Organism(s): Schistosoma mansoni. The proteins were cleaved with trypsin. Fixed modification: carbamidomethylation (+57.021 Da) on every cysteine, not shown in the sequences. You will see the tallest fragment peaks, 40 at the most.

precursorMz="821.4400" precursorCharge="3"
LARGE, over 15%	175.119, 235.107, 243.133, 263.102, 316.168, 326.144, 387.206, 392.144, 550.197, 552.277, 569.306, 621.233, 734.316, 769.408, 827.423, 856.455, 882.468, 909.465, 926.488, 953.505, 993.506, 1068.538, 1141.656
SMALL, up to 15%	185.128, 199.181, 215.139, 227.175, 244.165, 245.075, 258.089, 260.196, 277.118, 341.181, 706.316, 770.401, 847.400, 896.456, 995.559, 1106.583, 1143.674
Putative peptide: LLNQQTEVLELLDPSSLPNNPK
Conf.: high
PTMs: none; Elemental formula: C108H180N28O37; Calculated mass: 2461.3064 Da; Share of listed intensity explained: 41%; Bond coverage: 9 of 21; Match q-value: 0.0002; Source protein: Lipase maturation factor (A0A3Q0KDM3); Position in protein: 509-530; Protein's organism: Schistosoma mansoni; Order not fixed by the main ion series: N3-E7, L9-L12, S16-L17, P18-N20, P21-K22
Assigned peaks: y9 = 953.505; y5 = 569.306; y10 = 1068.538; y8 = 856.455; internal PNN = 326.144; y5-17 = 552.277; b8-17 = 909.465; b8 = 926.488; y7 = 769.408; b7 = 827.423; a2 = 199.181; y3-17 = 341.181; y2 = 244.165; b2 = 227.175